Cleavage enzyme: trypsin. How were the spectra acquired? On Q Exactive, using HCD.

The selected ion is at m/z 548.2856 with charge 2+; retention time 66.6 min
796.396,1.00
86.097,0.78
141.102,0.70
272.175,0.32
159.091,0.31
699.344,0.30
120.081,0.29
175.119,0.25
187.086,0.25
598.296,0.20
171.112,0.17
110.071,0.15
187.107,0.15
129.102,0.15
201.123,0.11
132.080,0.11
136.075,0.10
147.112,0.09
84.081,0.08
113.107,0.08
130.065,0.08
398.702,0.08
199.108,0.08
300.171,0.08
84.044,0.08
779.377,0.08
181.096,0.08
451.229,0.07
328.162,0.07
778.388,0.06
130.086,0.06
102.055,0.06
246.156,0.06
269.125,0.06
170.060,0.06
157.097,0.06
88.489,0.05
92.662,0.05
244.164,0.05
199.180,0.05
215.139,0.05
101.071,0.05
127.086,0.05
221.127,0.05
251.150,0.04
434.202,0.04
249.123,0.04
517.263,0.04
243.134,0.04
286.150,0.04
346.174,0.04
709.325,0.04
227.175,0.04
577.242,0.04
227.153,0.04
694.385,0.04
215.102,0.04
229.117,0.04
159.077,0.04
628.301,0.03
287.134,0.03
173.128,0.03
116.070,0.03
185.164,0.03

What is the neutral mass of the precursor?
Using (m/z − 1.00728) × 2, the mass is 1094.557 Da.

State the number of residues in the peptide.
Peptide length = 8 residues.

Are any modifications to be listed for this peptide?
No modifications to list.

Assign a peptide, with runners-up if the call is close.
LWPTFFER
Confidence in the match: 98%
Lower-ranked matches: -

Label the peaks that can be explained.
175.119  y1
451.229  y3
598.296  y4
699.344  y5
796.396  y6
398.702  y6++
300.171  b2
286.150  y2-H2O
287.134  y2-NH3
434.202  y3-NH3
778.388  y6-H2O
779.377  y6-NH3
272.175  a2
171.112  int(PT-CO)
181.096  int(PT-H2O)
199.108  int(PT)
221.127  int(TF-CO)
249.123  int(TF)
328.162  int(PTF-H2O)
346.174  int(PTF)
84.044  E-H2O immonium
86.097  L/I immonium
102.055  E immonium
120.081  F immonium
159.091  W immonium

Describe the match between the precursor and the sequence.
Error +1.6 ppm vs. calculated m/z 548.2847.

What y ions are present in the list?
y1, y3, y4, y5 and y6.